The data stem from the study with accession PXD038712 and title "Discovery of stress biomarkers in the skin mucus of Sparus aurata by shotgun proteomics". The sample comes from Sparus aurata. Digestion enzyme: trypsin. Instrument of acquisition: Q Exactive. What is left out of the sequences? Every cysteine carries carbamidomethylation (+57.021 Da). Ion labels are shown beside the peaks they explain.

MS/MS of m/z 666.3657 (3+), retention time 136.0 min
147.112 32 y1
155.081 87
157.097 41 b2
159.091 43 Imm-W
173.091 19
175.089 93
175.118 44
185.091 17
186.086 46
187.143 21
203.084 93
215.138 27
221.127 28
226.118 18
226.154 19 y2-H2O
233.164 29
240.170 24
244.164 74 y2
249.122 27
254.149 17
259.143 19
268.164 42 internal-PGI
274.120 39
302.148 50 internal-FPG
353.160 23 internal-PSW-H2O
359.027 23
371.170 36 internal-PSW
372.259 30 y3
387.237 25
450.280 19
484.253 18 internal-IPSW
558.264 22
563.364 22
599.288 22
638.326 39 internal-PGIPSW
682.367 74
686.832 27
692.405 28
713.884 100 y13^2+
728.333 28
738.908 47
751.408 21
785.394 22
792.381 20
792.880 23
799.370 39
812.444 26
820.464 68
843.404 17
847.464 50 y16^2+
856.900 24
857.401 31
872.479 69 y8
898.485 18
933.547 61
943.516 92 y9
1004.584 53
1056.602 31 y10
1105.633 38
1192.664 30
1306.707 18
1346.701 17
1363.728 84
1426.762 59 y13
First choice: GVFPGIPSWIAGNTEVKPK (near certain, 99%)
Explained intensity: 35%
Cleavages seen: 9 of 18
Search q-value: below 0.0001
Protein's organism: Sparus aurata
Precursor neutral mass: 1996.075 Da
Order not shown by the fragments: G1-V2, P4-I6, P7-W9, G12-V16
Looks chimeric with: MAATFIGNSTAIQELFKR (3+), giving y1 175.118, b2 203.084, b3 274.120, y3 450.280, y4 563.364, y5 692.405, y6 820.464, y7 933.547, y8 1004.584, y9 1105.633, y10 1192.664, y11 1306.707, y12 1363.728